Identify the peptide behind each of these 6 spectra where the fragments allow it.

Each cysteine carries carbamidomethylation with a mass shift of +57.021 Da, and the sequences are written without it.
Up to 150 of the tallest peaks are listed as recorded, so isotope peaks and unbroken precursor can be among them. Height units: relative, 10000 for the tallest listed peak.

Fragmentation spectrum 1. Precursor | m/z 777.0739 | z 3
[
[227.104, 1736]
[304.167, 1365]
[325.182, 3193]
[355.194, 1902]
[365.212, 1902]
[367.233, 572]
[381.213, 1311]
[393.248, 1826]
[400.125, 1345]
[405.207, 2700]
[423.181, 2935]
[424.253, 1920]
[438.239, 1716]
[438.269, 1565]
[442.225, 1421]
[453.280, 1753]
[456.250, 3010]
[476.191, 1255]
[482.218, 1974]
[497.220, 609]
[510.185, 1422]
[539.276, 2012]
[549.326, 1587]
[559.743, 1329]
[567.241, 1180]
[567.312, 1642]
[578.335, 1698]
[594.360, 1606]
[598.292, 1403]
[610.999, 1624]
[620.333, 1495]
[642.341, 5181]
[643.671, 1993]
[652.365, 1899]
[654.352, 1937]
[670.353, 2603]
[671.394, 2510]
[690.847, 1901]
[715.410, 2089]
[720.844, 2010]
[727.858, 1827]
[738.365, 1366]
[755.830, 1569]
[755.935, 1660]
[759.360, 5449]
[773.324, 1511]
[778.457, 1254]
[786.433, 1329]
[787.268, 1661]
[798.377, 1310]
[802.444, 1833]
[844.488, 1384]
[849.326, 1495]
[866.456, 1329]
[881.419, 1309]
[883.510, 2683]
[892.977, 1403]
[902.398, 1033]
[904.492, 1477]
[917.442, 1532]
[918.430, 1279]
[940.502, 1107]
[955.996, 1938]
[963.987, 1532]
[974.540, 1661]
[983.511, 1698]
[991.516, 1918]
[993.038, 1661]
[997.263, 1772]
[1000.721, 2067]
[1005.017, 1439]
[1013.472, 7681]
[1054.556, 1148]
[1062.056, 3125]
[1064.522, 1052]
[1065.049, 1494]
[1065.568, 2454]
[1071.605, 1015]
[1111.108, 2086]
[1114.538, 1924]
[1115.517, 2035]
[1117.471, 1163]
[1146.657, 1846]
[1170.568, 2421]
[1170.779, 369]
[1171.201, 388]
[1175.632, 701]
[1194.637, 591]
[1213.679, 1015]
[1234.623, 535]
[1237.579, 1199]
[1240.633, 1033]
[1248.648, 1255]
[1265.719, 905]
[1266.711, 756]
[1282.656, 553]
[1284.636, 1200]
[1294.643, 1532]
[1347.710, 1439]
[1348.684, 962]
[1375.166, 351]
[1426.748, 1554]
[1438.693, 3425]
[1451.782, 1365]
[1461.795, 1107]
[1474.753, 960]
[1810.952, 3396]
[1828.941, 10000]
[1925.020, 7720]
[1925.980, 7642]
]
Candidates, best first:
#1 SLFGPPGNVLLGLFSAHYFHR (90%)
Cleavages seen: 8 of 20; Protein match: 3-oxo-5-alpha-steroid 4-dehydrogenase 2 (Srd5a2, Q99N99); Protein positions: 74-94
Fragment ions: 405.207 = b4, 442.225 = y3-NH3, 759.360 = y5, 917.442 = y7, 991.516 = y18++, 1064.522 = y8, 1065.049 = y19++, 1234.623 = y10, 1265.719 = b13, 1347.710 = y11, 1810.952 = y16-NH3, 1925.020 = y17

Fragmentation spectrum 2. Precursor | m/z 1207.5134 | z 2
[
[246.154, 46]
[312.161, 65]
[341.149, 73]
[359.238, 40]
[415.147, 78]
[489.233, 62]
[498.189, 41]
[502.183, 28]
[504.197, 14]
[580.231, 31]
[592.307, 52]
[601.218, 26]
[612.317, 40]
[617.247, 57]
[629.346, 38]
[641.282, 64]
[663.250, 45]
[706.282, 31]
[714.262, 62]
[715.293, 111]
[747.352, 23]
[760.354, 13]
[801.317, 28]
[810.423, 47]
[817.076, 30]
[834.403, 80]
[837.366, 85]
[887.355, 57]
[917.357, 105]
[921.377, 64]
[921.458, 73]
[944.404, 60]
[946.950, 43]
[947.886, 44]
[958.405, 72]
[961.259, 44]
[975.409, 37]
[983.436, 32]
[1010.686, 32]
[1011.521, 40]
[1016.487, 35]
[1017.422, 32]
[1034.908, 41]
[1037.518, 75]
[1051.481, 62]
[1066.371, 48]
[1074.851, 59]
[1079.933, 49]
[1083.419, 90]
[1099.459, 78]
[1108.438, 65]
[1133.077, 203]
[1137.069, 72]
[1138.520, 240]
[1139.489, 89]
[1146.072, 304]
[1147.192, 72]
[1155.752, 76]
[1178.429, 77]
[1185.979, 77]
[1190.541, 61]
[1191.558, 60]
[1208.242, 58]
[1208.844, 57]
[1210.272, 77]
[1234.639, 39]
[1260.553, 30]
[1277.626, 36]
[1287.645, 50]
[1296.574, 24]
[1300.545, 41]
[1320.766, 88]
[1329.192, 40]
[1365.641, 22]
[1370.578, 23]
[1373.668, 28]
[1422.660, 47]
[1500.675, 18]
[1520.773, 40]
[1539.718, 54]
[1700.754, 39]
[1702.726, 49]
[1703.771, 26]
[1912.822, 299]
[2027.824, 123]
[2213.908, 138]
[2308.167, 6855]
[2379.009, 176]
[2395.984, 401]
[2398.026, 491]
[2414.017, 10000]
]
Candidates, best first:
#1 SLGEDPDSDTTGTSMSESEELAR (60%)
Fragment ions: 246.154 = y2, 359.238 = y3, 801.317 = b8, 947.886 = y18-H2O++, 1051.481 = y9, 1138.520 = y10, 1296.574 = y12, 1700.754 = y16, 1912.822 = y18, 2027.824 = y19, 2213.908 = y21, 2414.017 = p

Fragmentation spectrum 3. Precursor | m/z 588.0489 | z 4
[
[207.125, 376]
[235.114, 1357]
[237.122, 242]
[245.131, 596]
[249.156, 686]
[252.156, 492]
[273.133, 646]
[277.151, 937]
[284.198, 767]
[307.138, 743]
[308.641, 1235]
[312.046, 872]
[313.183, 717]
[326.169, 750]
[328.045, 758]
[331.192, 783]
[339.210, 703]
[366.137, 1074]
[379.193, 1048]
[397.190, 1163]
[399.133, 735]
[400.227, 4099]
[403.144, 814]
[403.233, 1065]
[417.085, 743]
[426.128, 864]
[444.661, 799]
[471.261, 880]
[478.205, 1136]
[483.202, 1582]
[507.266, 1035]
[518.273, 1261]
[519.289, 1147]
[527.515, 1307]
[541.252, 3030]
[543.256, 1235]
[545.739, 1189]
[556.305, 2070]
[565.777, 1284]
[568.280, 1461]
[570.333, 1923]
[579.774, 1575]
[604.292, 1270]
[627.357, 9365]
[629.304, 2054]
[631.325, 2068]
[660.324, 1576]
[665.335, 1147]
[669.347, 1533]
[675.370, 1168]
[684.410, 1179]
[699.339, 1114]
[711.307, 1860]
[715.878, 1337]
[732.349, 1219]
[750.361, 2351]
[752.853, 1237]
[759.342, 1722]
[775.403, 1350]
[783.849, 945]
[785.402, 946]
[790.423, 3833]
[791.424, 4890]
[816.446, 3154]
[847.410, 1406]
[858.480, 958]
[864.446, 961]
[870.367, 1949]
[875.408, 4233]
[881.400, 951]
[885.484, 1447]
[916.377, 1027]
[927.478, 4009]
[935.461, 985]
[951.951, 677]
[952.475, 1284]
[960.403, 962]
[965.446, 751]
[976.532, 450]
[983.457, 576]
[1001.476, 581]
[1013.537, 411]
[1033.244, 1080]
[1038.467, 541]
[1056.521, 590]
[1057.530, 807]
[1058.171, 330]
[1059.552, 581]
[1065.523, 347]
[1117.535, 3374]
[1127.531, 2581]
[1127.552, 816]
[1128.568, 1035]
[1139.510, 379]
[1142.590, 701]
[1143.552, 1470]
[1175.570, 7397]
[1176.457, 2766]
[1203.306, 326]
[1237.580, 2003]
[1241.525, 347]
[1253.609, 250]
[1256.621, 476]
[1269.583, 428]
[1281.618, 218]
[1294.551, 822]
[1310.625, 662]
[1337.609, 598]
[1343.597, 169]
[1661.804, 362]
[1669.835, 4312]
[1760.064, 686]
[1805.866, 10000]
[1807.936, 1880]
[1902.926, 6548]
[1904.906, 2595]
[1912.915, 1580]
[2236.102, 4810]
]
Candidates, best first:
#1 LGLYPHIDANQAEHYGGIPQR (99%)
Cleavages seen: 11 of 20; Protein match: Hyaluronidase PH-20 (Spam1, P48794); Protein positions: 96-116
Fragment ions: 284.198 = b3, 400.227 = y3, 570.333 = y5, 627.357 = y6, 790.423 = y7, 927.478 = y8, 951.951 = y17++, 1056.521 = y9, 1127.552 = y10, 1805.866 = y16, 1902.926 = y17, 2236.102 = y20

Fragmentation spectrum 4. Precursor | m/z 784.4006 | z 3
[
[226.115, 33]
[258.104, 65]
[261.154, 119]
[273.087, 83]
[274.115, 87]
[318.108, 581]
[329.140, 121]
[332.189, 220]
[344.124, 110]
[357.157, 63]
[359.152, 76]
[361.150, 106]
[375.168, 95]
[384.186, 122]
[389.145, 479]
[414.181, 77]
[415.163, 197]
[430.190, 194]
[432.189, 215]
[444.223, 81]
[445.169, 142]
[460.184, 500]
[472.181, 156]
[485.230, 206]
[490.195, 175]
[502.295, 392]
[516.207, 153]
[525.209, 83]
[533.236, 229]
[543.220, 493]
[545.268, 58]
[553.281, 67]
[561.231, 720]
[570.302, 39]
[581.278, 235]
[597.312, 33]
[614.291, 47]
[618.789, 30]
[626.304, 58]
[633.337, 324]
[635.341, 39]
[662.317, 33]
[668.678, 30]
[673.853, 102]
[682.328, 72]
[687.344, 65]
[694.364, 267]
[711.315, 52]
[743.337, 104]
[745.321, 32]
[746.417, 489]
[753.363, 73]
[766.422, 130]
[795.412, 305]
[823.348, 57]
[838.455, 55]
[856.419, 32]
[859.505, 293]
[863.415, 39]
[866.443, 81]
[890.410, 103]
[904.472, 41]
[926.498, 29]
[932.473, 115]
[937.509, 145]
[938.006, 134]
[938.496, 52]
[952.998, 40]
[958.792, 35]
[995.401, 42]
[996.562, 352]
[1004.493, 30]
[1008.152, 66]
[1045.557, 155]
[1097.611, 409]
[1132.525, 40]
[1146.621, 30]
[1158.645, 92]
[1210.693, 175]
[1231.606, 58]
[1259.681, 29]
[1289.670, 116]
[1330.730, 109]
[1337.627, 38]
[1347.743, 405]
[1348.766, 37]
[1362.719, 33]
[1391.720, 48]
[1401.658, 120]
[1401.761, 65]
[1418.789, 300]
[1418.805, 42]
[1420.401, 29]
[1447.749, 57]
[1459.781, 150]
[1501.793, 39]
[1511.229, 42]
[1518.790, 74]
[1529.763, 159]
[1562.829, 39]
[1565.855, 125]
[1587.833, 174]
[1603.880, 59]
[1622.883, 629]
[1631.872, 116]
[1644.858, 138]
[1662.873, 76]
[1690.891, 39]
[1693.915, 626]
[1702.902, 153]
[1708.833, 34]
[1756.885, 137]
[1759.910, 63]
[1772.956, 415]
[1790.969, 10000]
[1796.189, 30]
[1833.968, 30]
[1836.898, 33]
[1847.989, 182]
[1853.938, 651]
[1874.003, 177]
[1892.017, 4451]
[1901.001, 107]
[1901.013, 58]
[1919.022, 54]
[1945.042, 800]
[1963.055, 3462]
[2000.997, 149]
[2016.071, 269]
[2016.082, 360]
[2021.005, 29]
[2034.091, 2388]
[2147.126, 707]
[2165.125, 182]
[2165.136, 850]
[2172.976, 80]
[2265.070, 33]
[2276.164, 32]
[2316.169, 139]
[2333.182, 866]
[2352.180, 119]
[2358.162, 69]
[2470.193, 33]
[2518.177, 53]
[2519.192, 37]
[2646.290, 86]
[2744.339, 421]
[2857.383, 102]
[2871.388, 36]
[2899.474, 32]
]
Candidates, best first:
#1 GEMAATPAGFAHLTHLLMGLAGGK (99%)
Cleavages seen: 19 of 23; Protein match: Protein deacetylase HDAC6 (Hdac6, Q9Z2V5); Protein positions: 353-376
Fragment ions: 261.154 = y3, 318.108 = b3, 332.189 = y4, 361.150 = a4, 375.168 = internal-MAAT, 389.145 = b4, 432.189 = a5, 444.223 = internal-PAGFA, 460.184 = b5, 502.295 = y6, 533.236 = a6, 543.220 = b6-H2O, 561.231 = b6, 581.278 = internal-PAGFAH, 618.789 = b13-H2O++, 633.337 = y7, 711.315 = b8-H2O, 746.417 = y8, 838.455 = y17-H2O++, 859.505 = y9, 937.509 = y19-H2O++, 938.006 = y19-H2O++ iso1, 996.562 = y10, 1097.611 = y11, 1210.693 = y12, 1330.730 = y13-NH3, 1337.627 = b14-H2O, 1347.743 = y13, 1401.761 = y14-NH3, 1418.789 = y14, 1565.855 = y15, 1622.883 = y16, 1693.915 = y17, 1772.956 = y18-H2O, 1790.969 = y18, 1874.003 = y19-H2O, 1892.017 = y19, 1945.042 = y20-H2O, 1963.055 = y20, 2016.082 = y21-H2O, 2034.091 = y21, 2147.126 = y22-H2O, 2165.136 = y22, 2276.164 = y23-H2O

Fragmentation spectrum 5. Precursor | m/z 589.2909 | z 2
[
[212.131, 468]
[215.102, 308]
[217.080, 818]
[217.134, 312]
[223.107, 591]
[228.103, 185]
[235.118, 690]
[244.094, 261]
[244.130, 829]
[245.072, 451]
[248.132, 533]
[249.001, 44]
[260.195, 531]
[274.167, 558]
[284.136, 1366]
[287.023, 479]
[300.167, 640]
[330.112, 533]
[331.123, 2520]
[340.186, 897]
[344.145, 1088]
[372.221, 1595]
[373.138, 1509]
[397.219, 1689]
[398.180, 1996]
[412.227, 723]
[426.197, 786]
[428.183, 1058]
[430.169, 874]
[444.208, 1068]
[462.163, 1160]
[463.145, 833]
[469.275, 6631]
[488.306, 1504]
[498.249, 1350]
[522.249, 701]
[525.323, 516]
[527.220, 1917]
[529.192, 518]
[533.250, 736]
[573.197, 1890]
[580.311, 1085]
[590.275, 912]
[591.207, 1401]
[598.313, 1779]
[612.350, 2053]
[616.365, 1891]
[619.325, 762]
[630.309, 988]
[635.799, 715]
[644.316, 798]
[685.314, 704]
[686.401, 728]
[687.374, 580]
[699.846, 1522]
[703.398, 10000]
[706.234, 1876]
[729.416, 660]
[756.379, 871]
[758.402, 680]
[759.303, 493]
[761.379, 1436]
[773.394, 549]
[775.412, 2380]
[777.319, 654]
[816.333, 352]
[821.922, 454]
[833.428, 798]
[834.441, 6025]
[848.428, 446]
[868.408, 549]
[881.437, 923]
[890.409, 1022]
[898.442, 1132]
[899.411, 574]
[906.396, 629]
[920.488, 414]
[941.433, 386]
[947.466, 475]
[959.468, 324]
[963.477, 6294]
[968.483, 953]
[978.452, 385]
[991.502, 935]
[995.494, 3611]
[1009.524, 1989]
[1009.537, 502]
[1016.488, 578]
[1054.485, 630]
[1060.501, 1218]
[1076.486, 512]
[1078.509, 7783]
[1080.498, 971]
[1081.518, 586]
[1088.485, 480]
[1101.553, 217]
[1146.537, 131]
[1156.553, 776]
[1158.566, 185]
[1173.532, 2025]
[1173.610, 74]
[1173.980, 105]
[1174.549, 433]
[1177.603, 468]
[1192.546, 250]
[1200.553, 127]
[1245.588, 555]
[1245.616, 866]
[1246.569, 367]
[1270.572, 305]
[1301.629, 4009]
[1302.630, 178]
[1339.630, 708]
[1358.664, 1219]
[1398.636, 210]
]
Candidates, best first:
#1 VDEMSQDIIK (99%)
Cleavages seen: 7 of 9; Protein match: Eukaryotic translation initiation factor 3 subunit H (Eif3h, Q91WK2); Protein positions: 250-259
Fragment ions: 215.102 = b2, 260.195 = y2, 331.123 = internal-SQD, 344.145 = b3, 444.208 = internal-SQDI, 462.163 = internal-MSQD, 463.145 = internal-DEMS, 488.306 = y4, 616.365 = y5, 703.398 = y6, 834.441 = y7, 963.477 = y8, 1060.501 = y9-H2O, 1078.509 = y9

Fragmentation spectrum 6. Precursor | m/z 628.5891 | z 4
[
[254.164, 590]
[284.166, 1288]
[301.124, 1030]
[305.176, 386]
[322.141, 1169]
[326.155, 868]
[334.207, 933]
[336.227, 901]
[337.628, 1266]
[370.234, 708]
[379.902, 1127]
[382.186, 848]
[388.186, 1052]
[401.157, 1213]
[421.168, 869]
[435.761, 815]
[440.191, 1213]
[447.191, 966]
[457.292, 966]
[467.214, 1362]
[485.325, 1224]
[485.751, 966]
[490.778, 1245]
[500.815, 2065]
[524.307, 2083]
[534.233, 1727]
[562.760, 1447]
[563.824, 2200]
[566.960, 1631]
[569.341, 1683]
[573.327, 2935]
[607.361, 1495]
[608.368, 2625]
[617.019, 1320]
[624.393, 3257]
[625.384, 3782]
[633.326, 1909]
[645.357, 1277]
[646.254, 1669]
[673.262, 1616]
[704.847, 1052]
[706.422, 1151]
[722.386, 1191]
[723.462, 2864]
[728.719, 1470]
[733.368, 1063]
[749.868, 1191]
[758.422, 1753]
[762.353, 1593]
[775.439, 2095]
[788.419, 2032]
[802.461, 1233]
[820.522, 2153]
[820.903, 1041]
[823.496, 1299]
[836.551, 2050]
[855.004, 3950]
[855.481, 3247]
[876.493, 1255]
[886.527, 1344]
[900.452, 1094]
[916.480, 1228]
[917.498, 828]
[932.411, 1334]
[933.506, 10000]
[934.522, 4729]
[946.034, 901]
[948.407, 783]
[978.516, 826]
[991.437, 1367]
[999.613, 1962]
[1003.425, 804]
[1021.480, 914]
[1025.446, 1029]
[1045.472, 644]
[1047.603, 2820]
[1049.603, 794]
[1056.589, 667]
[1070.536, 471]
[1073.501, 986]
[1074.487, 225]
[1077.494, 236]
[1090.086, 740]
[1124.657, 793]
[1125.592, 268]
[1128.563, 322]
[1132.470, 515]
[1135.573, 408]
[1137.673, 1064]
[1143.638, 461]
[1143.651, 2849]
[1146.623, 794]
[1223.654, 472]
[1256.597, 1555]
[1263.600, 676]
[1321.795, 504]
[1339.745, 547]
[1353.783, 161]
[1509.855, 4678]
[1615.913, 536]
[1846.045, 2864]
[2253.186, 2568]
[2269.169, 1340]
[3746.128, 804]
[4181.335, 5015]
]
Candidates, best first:
#1 LQSSYSHSLTSALHYLVPVRPR (90%)
Cleavages seen: 7 of 21; Protein match: Cilia- and flagella-associated protein 61 (Cfap61, Q8CEL2); Protein positions: 615-636
Fragment ions: 254.164 = y2-H2O, 607.361 = y5-NH3, 624.393 = y5, 625.384 = y10++, 706.422 = y6-NH3, 723.462 = y6, 802.461 = y14-H2O++, 836.551 = y7, 855.004 = y15++, 999.613 = y8, 1846.045 = y16, 2253.186 = y20-NH3

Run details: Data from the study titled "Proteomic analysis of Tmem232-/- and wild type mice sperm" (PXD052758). Sample origin: Mus musculus. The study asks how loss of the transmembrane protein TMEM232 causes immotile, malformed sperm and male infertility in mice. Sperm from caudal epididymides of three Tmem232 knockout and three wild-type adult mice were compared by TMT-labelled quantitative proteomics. Protease for the digest: trypsin. Measured on timsTOF Pro. Multiply charged fragments may be listed at their singly charged m/z, since the data were charge-deconvoluted.